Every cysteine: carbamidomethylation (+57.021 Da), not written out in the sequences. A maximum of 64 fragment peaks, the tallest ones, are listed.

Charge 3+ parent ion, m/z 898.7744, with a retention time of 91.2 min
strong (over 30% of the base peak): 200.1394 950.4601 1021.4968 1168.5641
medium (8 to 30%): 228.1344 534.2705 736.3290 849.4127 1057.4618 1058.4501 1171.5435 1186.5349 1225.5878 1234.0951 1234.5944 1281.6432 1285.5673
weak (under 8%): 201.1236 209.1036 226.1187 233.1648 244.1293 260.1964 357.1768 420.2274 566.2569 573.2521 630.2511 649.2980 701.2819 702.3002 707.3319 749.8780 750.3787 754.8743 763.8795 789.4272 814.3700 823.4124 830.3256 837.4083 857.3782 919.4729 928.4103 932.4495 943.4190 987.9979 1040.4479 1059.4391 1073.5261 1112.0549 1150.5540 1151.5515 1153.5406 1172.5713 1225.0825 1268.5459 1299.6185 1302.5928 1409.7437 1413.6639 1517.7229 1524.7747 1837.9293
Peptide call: NIEDTFHAELDKIFATLSDNCLK
Probability: 99%
Also possible: -
Modified residues: only the fixed ones
Matched intensity: 83%
Bonds covered: 20 of 22
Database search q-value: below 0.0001
Organism: Entamoeba histolytica
Measured neutral mass: 2693.301 Da
Order not fixed by the main ion series: N1-I2, L22-K23
Peak annotations: a2 at 200.1394, int. LS at 201.1236, int. HA at 209.1036, b2 at 228.1344, int. DK at 244.1293, y2 at 260.1964, b3 at 357.1768, y3 at 420.2274, y4 at 534.2705, b5 at 573.2521, y5 at 649.2980, b12++ at 707.3319, y6 at 736.3290, b13-H2O++ at 754.8743, b13++ at 763.8795, b14++ at 837.4083, y7 at 849.4127, b7 at 857.3782, y16++ at 919.4729, b8 at 928.4103, y8-H2O at 932.4495, y8 at 950.4601, y17++ at 987.9979, y9 at 1021.4968, b9 at 1057.4618, y19++ at 1112.0549, y10-H2O at 1150.5540, y10-H2O M+1 at 1151.5515, y10 at 1168.5641, y21-H2O++ at 1225.0825, y21-NH3++ at 1225.5878, y21++ at 1234.0951, y21++ M+1 at 1234.5944, b11-NH3 at 1268.5459, y11 at 1281.6432, b11 at 1285.5673, y12 at 1409.7437, b12 at 1413.6639, y13 at 1524.7747, y16 at 1837.9293

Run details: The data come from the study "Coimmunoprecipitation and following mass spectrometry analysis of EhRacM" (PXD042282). Biological source: Entamoeba histolytica HM-1:IMSS. Recorded for this sample: strain: HM-1:IMSS; material: trophozoites; genotype: empty vector (pEhEx-HA mock); treatment: DSP crosslinking; medium: BIS medium; extract: anti-HA co-immunoprecipitation eluate. Enzymatic digestion was performed using trypsin. The mass spectrometer used for acquisition was Orbitrap Fusion Lumos.